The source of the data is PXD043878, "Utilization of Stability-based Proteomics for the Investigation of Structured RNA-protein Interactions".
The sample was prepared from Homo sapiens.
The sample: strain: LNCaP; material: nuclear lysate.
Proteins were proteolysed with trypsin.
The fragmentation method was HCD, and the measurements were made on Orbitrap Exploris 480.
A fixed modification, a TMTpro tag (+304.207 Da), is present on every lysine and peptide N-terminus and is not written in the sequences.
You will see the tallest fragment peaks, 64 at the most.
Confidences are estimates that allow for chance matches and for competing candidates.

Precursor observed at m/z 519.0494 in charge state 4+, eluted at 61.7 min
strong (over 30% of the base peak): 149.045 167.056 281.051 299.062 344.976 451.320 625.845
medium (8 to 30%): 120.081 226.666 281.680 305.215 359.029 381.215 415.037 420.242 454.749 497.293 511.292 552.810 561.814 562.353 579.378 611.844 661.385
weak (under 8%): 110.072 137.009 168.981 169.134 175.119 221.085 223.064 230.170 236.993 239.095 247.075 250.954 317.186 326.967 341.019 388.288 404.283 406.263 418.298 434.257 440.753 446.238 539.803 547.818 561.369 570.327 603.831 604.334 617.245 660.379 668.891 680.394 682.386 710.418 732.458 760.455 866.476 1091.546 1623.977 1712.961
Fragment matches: 120.081 immonium F; 281.680 y2-NH3++; 305.215 cleaved tag; 317.186 b3++; 381.215 b4++; 420.242 b1; 446.238 b5-NH3++; 451.320 y1; 454.749 b5++; 511.292 b6++; 552.810 b7-H2O++; 561.369 y2-H2O; 561.814 b7++; 562.353 y2-NH3; 579.378 y2; 625.845 b8++; 682.386 b9++; 710.418 y3
Assignment: N(deam)GRQFLTQLMQK
Assignment confidence: very high
Competing matches: none close
PTMs: deamidation on N1
Molecular formula: C79[13C]14H155N21[15N]4O25S
Precursor mass error: -0.6 ppm
Explained intensity: 37%
Bond coverage: 10 of 11
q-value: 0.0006
Protein's organism: Homo sapiens
Precursor neutral mass: 2072.168 Da
Residues the ladder does not order: G2-R3